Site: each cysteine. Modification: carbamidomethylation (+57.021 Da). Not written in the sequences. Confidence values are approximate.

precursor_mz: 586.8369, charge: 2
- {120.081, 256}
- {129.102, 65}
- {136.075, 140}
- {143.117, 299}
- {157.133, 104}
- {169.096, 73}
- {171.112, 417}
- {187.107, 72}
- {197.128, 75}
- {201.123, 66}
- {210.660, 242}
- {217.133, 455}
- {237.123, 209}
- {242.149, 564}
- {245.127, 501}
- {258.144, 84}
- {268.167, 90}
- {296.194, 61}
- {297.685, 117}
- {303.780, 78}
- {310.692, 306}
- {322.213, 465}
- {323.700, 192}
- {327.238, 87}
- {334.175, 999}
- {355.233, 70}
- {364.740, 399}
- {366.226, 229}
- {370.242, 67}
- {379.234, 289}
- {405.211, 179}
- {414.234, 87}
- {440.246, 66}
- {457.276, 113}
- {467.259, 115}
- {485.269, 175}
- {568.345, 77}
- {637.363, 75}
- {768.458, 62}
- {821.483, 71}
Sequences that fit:
- GIAISGVGLAPFA	0.99
Mods: none
Elemental formula: C55H89N13O15
Error: -0.7 ppm
Intensity explained: 42%
Bond coverage: 6 of 12
Source protein: Cholinesterase 2-like (LOC116287340, A0A6P8HBK9)
Protein positions: 246-258
Measured neutral mass: 1171.659 Da
Marked peaks: 120.081 imm. F | 143.117 a2 | 171.112 b2 | 237.123 y2 | 242.149 b3 | 258.144 internal-ISG | 327.238 a4 | 334.175 y3 | 355.233 b4 | 405.211 y4 | 637.363 b8-H2O | 768.458 b9 | 821.483 b10-H2O

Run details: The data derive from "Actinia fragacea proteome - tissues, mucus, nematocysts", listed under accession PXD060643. Species of origin: Actinia fragacea. The sample: extract: SDT buffer protein extract, trypsin digest. The digestion used trypsin. Recorded with HCD fragmentation (instrument: Q Exactive HF).